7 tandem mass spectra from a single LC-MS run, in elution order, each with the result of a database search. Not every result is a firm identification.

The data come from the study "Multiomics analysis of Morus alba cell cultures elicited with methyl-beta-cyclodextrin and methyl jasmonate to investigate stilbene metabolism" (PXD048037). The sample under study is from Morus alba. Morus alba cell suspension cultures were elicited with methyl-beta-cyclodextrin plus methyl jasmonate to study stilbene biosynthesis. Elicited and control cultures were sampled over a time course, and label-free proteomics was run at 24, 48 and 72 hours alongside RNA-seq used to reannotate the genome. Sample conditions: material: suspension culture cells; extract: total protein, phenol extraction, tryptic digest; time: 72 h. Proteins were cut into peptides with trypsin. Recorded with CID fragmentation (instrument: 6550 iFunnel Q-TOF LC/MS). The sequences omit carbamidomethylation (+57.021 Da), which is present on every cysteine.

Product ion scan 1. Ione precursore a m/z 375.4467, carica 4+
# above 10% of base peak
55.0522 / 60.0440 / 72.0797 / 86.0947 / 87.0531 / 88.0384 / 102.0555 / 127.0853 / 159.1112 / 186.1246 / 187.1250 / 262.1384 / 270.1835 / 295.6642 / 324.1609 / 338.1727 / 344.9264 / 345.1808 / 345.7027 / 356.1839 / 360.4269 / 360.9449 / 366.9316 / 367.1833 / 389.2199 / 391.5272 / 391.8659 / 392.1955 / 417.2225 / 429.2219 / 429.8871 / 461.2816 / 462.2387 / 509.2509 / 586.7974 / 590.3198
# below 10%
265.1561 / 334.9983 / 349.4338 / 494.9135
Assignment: NVIHGSDSVESARK
Confidence: 90%
Elemental formula: C61H103N21O23
Calculated monoisotopic mass: 1497.7536 Da
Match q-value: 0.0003
Matched peaks: 60.0440 = immonium S | 72.0797 = immonium V | 86.0947 = immonium L/I | 88.0384 = immonium D | 102.0555 = immonium E | 186.1246 = a2 | 295.6642 = y5^2 | 391.5272 = y11^3 | 429.2219 = y12^3 | 461.2816 = y4 | 462.2387 = y13^3 | 509.2509 = y10-H2O^2 | 586.7974 = y11^2 | 590.3198 = y5

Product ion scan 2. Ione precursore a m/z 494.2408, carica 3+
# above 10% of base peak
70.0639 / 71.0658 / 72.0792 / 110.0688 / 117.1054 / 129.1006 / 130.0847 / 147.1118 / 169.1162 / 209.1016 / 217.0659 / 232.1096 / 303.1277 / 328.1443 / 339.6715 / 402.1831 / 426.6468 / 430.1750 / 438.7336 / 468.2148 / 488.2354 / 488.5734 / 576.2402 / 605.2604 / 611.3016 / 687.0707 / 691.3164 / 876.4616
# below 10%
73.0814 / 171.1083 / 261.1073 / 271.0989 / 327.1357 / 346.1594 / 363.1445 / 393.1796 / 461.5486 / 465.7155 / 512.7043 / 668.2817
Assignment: VCHAHPTMSEALK
Confidence: 90%
Elemental formula: C62H101N19O19S2
Calculated monoisotopic mass: 1479.6963 Da
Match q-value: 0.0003
Matched peaks: 70.0639 = immonium P | 71.0658 = immonium P+i | 72.0792 = immonium V | 73.0814 = immonium V+i | 110.0688 = immonium H | 129.1006 = y1-H2O | 130.0847 = y1-NH3 | 147.1118 = y1 | 209.1016 = int. HA | 232.1096 = a2 | 303.1277 = b5^2 | 339.6715 = y6^2 | 346.1594 = int. HAH | 393.1796 = b7-H2O^2 | 402.1831 = b7^2 | 438.7336 = y8^2 | 488.2354 = precursor-H2O^3 | 488.5734 = precursor-H2O^3+i | 605.2604 = b5 | 611.3016 = y11^2 | 691.3164 = y12^2

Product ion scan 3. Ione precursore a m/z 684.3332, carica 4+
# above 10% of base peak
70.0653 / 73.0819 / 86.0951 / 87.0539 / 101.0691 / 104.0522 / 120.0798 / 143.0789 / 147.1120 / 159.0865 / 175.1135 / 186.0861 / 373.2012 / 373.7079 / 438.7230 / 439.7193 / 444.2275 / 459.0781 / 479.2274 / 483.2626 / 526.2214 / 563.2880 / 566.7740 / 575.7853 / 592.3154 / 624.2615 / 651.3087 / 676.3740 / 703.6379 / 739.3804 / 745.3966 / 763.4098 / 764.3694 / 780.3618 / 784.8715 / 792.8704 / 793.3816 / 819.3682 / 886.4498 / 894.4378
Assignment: HTGPGILSMANAGPGTNGSQFFICTAK
Confidence: 90%
Elemental formula: C118H184N34O37S2
Calculated monoisotopic mass: 2733.3003 Da
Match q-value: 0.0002
Matched peaks: 70.0653 = immonium P | 86.0951 = immonium L/I | 87.0539 = immonium N | 101.0691 = immonium Q | 104.0522 = immonium M | 120.0798 = immonium F | 147.1120 = y1 | 186.0861 = int. AN | 373.2012 = b8-H2O^2 | 438.7230 = b9-H2O^2 | 479.2274 = y4 | 563.2880 = b6 | 566.7740 = b12-H2O^2 | 575.7853 = b12^2 | 592.3154 = y5 | 676.3740 = b7 | 739.3804 = y6 | 745.3966 = b8-H2O | 763.4098 = b8 | 764.3694 = y14^2 | 780.3618 = b17-NH3^2 | 792.8704 = y15^2 | 886.4498 = y7 | 894.4378 = b9

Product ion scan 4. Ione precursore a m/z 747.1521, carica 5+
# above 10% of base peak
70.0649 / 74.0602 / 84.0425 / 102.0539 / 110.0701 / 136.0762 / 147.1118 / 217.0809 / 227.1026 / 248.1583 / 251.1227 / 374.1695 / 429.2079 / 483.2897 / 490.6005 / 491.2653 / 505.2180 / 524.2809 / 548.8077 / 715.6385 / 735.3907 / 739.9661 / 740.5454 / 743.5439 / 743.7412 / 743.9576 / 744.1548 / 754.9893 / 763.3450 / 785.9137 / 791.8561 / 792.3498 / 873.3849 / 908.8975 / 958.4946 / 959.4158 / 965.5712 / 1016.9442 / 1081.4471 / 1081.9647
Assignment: RPEEIGAGDQGHMFGYATDETPEFMPLSHVLATK
Confidence: 90%
Elemental formula: C164H247N43O53S2
Calculated monoisotopic mass: 3730.7396 Da
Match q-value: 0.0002
Matched peaks: 70.0649 = immonium P | 74.0602 = y1^2 | 84.0425 = immonium E-H2O | 102.0539 = immonium E | 110.0701 = immonium H | 136.0762 = immonium Y | 147.1118 = y1 | 217.0809 = int. TD | 227.1026 = int. PE | 248.1583 = y2 | 374.1695 = int. PEF | 483.2897 = y9^2 | 490.6005 = y13^3 | 524.2809 = y14^3 | 548.8077 = y10^2 | 735.3907 = y13^2 | 743.5439 = precursor-H2O^5 | 743.7412 = precursor-NH3^5 | 754.9893 = b21^3 | 763.3450 = b14^2 | 785.9137 = y14^2 | 791.8561 = b15^2 | 873.3849 = b16^2 | 908.8975 = b17^2 | 958.4946 = y17^2 | 959.4158 = b18^2 | 965.5712 = y9 | 1016.9442 = b19^2 | 1081.4471 = b20^2

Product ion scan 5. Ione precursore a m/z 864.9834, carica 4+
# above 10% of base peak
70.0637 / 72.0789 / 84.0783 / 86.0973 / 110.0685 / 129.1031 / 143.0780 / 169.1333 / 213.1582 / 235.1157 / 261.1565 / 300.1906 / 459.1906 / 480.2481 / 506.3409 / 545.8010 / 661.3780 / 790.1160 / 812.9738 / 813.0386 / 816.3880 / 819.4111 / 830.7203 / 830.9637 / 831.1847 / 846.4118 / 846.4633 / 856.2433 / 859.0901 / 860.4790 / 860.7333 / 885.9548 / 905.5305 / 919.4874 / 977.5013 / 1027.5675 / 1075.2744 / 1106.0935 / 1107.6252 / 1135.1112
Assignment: HPDAVTVVTGIVGCAGLKPTVAAIEAGKDIALANK
Confidence: 60%
Matched peaks: 70.0637 = immonium P | 72.0789 = immonium V | 86.0973 = immonium L/I | 110.0685 = immonium H | 129.1031 = y1-H2O | 213.1582 = int. IV | 235.1157 = b2 | 261.1565 = y2 | 300.1906 = int. VTV | 480.2481 = b10-H2O^2 | 545.8010 = b11^2 | 846.4633 = y26^3 | 860.4790 = precursor-H2O^4 | 860.7333 = precursor-NH3^4 | 905.5305 = y18^2 | 977.5013 = b10 | 1106.0935 = y22^2

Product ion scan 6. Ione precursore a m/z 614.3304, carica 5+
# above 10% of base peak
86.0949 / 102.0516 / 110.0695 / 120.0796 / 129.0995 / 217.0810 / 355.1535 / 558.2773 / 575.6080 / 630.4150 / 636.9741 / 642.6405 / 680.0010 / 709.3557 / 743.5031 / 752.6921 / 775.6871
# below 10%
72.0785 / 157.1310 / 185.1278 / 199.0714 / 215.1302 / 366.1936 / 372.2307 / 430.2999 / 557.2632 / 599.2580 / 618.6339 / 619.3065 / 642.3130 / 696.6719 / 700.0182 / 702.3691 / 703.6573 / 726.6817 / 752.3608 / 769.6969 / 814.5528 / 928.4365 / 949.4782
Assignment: HFDTAHIYQTEKPLGDAISEALSLGLIK
Confidence: 90%
Elemental formula: C139H219N35O43
Calculated monoisotopic mass: 3066.6026 Da
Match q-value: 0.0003
Matched peaks: 86.0949 = immonium L/I | 110.0695 = immonium H | 120.0796 = immonium F | 185.1278 = int. AI | 199.0714 = int. DT-H2O | 217.0810 = int. DT | 355.1535 = b6^2 | 430.2999 = y4 | 557.2632 = b9^2 | 599.2580 = b10-NH3^2 | 618.6339 = b16^3 | 630.4150 = y6 | 642.3130 = b17^3 | 680.0010 = b18^3 | 743.5031 = y7 | 814.5528 = y8

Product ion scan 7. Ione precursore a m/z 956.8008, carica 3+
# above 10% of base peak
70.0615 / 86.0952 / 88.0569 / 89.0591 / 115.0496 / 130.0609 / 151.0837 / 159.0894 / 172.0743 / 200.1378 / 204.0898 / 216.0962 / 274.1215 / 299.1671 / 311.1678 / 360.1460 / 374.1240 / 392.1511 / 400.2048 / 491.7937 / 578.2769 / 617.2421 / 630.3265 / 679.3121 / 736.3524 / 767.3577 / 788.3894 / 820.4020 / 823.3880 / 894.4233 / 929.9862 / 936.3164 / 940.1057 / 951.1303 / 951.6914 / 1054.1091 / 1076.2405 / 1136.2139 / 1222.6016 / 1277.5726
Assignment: EDFPQLQFEAAWALTNIASGTSENTK
Confidence: 60%
Matched peaks: 86.0952 = immonium L/I | 392.1511 = b3 | 578.2769 = y5 | 736.3524 = y7 | 788.3894 = y15-NH3^2 | 823.3880 = y8 | 894.4233 = y9 | 951.1303 = precursor-NH3^3 | 1222.6016 = y12